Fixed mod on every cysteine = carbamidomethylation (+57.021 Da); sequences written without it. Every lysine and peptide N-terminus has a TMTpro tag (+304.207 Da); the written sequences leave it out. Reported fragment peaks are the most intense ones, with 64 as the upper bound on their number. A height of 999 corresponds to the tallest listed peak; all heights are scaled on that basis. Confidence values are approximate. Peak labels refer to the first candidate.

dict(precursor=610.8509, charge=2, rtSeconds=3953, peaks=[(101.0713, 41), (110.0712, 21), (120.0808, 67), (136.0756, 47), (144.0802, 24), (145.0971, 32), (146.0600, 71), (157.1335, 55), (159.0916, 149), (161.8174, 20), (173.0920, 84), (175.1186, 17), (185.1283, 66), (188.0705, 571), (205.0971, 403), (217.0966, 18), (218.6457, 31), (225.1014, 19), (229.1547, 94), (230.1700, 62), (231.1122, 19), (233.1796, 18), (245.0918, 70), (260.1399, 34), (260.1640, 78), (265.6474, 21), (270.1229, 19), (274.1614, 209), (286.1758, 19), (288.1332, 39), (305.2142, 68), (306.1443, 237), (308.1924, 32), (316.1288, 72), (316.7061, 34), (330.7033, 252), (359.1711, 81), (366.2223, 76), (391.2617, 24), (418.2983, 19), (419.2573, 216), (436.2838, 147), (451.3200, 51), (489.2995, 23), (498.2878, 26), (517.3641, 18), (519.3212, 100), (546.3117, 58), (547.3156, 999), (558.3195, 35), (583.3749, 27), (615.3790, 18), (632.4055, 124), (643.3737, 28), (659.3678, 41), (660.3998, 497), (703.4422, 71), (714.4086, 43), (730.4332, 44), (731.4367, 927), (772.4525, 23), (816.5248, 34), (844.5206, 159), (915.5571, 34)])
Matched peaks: y1 +W at 205.0971 | y2 +T at 306.1443 | b1 +N at 419.2573 | b2 +Q at 547.3156 | b3 +L at 660.3998 | b4 +A at 731.4367 | b5 +L at 844.5206 | b6 +A at 915.5571 | y2-H2O at 288.1332 | y3-H2O at 359.1711 | b3-NH3 at 643.3737 | b4-NH3 at 714.4086 | a1 at 391.2617 | a2 at 519.3212 | a3 at 632.4055 | a4 at 703.4422 | a5 at 816.5248 | int. AT-CO at 145.0971 | int. LA-CO at 157.1335 | int. AT at 173.0920 | int. LA at 185.1283 | int. LAT at 286.1758 | Q immonium at 101.0713 | W immonium at 159.0916 | whole tag at 305.2142
Peptide matches:
1) NQLALATW [very high, 99%]
Monoisotopic mass: 1219.6886 Da
Matched intensity: 64%
Cleavages seen: 7 of 7
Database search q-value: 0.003
Neutral mass: 1219.687 Da

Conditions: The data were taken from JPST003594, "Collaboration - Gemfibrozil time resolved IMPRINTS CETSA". The sample was sourced from Homo sapiens. The sample: strain: PC3; fraction: 12. The proteins were cleaved with trypsin. Instrument and fragmentation method: Q Exactive, HCD.